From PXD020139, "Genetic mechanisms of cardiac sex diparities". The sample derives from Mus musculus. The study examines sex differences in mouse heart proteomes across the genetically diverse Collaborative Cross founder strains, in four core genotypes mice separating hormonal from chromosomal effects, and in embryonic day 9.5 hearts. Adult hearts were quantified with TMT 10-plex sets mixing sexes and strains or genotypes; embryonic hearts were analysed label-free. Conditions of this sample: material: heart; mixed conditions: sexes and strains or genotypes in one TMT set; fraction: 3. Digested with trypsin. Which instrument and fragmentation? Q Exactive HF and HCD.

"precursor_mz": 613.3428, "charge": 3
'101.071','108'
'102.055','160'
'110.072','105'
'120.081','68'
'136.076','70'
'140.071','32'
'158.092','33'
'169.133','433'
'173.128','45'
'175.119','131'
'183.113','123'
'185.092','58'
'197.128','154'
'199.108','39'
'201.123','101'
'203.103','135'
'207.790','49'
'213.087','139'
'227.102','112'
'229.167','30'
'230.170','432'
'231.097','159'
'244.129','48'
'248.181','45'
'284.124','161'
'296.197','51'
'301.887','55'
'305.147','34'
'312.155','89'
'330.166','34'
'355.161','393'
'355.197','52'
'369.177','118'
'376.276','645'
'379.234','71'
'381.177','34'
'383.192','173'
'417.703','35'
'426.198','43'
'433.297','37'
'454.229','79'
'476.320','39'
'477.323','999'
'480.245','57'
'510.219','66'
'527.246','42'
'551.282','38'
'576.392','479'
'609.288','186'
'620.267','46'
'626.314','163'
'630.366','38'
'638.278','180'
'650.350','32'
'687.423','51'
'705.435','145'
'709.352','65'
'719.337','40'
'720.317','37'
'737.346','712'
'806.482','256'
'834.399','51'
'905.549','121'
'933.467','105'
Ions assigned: y1 (376.276) | y2 (477.323) | y3 (576.392) | y4 (705.435) | y5 (806.482) | y6 (905.549) | b2 (197.128) | b3 (312.155) | b4 (383.192) | b5 (480.245) | b6 (609.288) | b7 (737.346) | b8 (834.399) | b9 (933.467) | y4-H2O (687.423) | b7-H2O (719.337) | b7-NH3 (720.317) | a2 (169.133) | a4 (355.197) | a7 (709.352) | internal VT-CO (173.128) | internal VT-H2O (183.113) | internal PD-CO (185.092) | internal PE-CO (199.108) | internal VT (201.123) | internal TE-CO (203.103) | internal PD (213.087) | internal PE (227.102) | internal TE (231.097) | internal PDA (284.124) | internal PVV (296.197) | internal VTE (330.166) | internal PEQ (355.161) | internal PDAP (381.177) | internal APEQ (426.198) | internal EQPV (454.229) | internal PDAPE (510.219) | internal PEQPV (551.282) | internal PDAPEQ (638.278) | internal PEQPVV (650.350) | Q immonium (101.071) | E immonium (102.055) | whole tag (230.170)
Candidates:
* VPDAPEQPVVTEVTK[TMT6plex] (confidence 98%)
Modified residues: a TMT 6/10/11-plex tag on K15 | Formula: C79[13C]4H137N18[15N]O27 | From protein: Titin (Ttn, A2ASS6) | Location: 18800-18814 | Precursor neutral mass: 1837.007 Da